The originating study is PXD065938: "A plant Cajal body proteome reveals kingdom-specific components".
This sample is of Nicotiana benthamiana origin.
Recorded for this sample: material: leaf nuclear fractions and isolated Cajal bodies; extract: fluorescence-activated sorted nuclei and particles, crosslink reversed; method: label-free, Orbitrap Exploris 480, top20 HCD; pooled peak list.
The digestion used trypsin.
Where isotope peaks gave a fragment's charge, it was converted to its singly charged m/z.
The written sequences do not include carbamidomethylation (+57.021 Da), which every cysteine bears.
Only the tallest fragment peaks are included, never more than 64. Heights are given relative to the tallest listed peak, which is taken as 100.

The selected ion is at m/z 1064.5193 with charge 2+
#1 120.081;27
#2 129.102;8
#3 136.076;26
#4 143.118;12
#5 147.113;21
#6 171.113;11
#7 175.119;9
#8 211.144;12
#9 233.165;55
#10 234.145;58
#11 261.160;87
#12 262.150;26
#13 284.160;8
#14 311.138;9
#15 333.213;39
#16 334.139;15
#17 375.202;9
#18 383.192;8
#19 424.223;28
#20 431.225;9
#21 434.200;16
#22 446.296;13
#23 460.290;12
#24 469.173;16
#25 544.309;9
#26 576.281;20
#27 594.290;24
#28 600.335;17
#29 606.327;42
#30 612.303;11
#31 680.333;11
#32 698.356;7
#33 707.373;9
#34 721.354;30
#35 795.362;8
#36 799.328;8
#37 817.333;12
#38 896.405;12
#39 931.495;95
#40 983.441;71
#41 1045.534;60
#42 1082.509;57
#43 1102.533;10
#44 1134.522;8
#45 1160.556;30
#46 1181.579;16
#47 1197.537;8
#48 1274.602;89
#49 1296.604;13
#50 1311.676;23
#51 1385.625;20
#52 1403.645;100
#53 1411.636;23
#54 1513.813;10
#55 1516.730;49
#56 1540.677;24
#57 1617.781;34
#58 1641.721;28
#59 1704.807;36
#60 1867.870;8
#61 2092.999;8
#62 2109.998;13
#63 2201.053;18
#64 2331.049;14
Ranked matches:
- IFYSTLENDNPLDCIVSK [0.99]
Modifications: only the fixed ones
Molecular formula: C94H146N22O32S
Intensity explained: 64%
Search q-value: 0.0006
Neutral mass: 2127.024 Da
Fragment matches: {"120.081": "Imm-F", "129.102": "y1-18", "136.076": "Imm-Y", "147.113": "y1", "211.144": "int PL", "233.165": "a2", "234.145": "y2", "261.160": "b2", "311.138": "int FY", "333.213": "y3", "424.223": "b3", "446.296": "y4", "594.290": "b5-18", "606.327": "y5", "612.303": "b5", "698.356": "int PLDCIV", "707.373": "b6-18", "721.354": "y6", "931.495": "y8", "1045.534": "y9", "1160.556": "y10", "1197.537": "b10", "1274.602": "y11", "1385.625": "y12-18", "1403.645": "y12", "1516.730": "y13", "1617.781": "y14", "1704.807": "y15", "1867.870": "y16"}